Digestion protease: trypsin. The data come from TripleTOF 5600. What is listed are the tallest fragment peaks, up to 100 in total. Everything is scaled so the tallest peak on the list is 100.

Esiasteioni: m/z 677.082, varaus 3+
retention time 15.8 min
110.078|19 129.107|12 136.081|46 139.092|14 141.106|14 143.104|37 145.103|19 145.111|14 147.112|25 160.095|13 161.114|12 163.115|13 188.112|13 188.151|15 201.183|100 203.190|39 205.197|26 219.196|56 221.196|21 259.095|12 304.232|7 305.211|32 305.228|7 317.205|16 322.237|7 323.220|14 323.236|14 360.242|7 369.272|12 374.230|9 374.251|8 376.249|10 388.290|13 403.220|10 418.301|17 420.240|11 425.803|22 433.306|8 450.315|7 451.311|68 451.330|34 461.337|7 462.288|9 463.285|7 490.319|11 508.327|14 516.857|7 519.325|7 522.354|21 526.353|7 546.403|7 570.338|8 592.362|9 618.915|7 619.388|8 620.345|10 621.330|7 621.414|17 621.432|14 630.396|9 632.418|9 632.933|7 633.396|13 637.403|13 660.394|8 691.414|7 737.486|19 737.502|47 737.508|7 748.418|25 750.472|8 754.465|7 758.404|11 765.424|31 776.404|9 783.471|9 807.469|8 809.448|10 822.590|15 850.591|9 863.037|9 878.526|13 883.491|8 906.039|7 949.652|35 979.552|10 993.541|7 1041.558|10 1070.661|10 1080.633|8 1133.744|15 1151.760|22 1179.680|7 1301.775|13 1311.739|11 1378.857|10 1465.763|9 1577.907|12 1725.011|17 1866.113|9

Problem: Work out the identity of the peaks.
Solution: 451.311 y1, 522.354 y2, 878.526 y5, 1080.633 y7, 1179.680 y8, 737.508 b1, 850.591 b2, 425.803 b2 2+, 949.652 b3, 1151.760 b5, 632.933 b6 2+, 754.465 b8 2+, 433.306 y1-H2O, 633.396 y3-H2O, 748.418 y4-NH3, 516.857 b4-H2O 2+, 1133.744 b5-H2O, 822.590 a2, 305.211 intact tag

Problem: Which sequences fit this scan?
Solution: (itraq8)-K(itraq8)IVTTLNEAK(itraq8)
Estimated confidence: 99%

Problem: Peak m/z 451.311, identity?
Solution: For m/z 451.311, the assignment is y1: the last residue (K), charge 1+.

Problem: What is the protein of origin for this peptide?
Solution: Triosephosphate isomerase (Ahy_A08g039181, A0A445BVJ1), residues 22 to 31; the same sequence is also encoded elsewhere (other genes: 1).

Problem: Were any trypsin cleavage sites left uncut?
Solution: 1 found, after K1.